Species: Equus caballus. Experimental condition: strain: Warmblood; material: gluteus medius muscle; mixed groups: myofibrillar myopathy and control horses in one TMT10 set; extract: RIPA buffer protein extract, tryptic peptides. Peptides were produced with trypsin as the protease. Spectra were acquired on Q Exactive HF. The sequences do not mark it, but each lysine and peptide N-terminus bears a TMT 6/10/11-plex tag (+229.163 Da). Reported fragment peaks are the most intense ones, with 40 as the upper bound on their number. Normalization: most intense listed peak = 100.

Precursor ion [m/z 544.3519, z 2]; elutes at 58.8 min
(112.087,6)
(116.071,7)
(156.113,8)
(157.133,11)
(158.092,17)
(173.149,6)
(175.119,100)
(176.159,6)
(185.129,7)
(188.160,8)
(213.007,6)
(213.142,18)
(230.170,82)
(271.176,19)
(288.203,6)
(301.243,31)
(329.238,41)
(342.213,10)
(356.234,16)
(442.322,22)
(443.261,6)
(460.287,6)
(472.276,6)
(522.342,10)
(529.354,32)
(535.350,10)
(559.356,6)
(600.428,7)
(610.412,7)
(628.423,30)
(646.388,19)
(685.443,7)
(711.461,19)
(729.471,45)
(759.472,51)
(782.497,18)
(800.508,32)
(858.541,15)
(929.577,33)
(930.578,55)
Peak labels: y1 = 175.119, intact tag = 230.170, y7 = 759.472, b5 = 729.471, b1 = 329.238, b6 = 800.508, b3 = 529.354, a1 = 301.243, b4 = 628.423, b2 = 442.322, y2-NH3 = 271.176, y6 = 646.388, b5-H2O = 711.461, b6-H2O = 782.497, y1-NH3 = 158.092, internal-AI-CO = 157.133, y3-NH3 = 342.213, p-H2O++ = 535.350, b4-H2O = 610.412, a4 = 600.428, internal-AI = 185.129, y4 = 460.287, y5 = 559.356, imm(R-NH3) = 112.087, y2 = 288.203, y4-NH3 = 443.261
Suggested sequence: VLSVTAIR
Match confidence: 99%
Molecular formula: C46[13C]4H91N12[15N]O13
Calculated monoisotopic mass: 1086.6964 Da
Precursor error: -6.6 ppm
Backbone bonds with an ion: 7 of 7
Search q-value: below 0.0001
Observed mass: 1086.689 Da
Order not fixed by the main ion series: none